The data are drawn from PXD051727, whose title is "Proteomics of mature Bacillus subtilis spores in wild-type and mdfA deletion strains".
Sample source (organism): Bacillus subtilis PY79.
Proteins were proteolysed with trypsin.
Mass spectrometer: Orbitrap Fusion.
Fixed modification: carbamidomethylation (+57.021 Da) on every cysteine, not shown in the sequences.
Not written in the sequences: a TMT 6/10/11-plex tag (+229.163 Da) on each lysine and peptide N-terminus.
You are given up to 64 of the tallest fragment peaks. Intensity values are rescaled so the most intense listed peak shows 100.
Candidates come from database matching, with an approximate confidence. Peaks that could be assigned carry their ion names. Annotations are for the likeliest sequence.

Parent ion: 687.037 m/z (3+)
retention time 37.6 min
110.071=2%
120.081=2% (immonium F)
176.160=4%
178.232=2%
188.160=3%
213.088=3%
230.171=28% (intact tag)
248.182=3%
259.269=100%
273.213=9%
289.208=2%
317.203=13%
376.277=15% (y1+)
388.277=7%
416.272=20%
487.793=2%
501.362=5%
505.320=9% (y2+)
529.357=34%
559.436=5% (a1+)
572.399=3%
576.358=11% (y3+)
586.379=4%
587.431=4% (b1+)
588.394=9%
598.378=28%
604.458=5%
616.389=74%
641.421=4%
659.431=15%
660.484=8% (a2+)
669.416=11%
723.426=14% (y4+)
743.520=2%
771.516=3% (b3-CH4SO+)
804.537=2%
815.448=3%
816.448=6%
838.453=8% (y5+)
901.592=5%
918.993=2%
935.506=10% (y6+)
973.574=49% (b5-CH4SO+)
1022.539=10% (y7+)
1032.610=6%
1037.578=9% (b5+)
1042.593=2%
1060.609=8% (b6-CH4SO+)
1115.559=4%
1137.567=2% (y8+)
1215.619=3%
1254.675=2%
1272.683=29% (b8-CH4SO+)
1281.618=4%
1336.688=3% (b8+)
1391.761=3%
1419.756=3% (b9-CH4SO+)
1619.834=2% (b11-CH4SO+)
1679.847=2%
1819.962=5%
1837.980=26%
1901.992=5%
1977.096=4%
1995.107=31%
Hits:
#1 KTM(+15.99)SDSPDFAEK, probability 99%
Formula: C81[13C]12H150N17[15N]3O29S
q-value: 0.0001
Protein: Transcription termination factor Rho (rho, Q03222)
Precursor neutral mass: 2058.089 Da
Order taken from the database: T2-S4